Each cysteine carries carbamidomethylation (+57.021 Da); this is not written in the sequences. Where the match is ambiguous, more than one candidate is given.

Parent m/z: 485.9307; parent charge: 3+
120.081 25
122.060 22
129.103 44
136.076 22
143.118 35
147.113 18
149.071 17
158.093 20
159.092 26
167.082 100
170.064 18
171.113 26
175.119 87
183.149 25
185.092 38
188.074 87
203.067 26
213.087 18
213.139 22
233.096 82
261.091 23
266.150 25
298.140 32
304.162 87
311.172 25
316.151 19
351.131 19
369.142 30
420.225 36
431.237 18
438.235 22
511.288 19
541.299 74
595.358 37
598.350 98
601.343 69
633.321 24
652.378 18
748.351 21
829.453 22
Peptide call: MEPLRLDGLQQR
Estimated confidence: 0.90
Mods: none
Error: +2.7 ppm
Intensity explained: 32%
Cleavages seen: 5 of 11
From protein: Protein Niban 2 (Niban2, Q8R1F1)
Species: Mus musculus
Neutral mass: 1454.770 Da
Peak annotations:
y(1) 175.119
y(3) 431.237
y(5) 601.343
y(7) 829.453
y(10)(2+) 598.350
b(2) 261.091
y(1)-NH3 158.093
a(2) 233.096
int. PLRLD 595.358
int. PLRLDG 652.378

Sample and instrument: Sample: Mus musculus. Sample details: strain: C57BL/6J; material: isolated lung alveolar type 2 cells; genotype: Sftpc I73T knock-in (I73T/CreERT). The peptides come from proteins digested with trypsin. Instrument and fragmentation method: Q Exactive HF, HCD.